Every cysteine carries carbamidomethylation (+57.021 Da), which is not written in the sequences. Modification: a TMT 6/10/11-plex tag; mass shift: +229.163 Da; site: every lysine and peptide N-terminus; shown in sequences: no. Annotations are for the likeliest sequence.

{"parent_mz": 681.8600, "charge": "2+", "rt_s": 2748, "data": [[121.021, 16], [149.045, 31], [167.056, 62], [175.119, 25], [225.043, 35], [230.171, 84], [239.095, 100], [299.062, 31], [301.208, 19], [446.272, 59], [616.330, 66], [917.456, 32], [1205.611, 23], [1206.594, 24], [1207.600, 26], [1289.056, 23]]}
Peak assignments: 175.119 (y1 +R); 446.272 (y4 +LTG); 301.208 (b1 +A); 616.330 (b3 +WE); 917.456 (b6 +VSD); 230.171 (intact tag)
ID: AWEVSDLTGR (0.90)
Mods: only the fixed ones | Calculated mass: 1361.7142 Da | Error: -6.4 ppm | Share of listed intensity explained: 43% | Protein match: Cytochrome b-c1 complex subunit 2, mitochondrial (uqcrc2b, Q6IQ59) | Neutral mass: 1361.705 Da | Residues the ladder does not order: W2-E3, V4-D6, L7-G9

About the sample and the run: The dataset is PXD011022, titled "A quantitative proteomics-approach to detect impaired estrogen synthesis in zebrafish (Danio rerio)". The biological material was derived from Danio rerio. Sample details: material: testis; time: 21 days exposure. Digestion: trypsin. Note that the instrument was Q Exactive.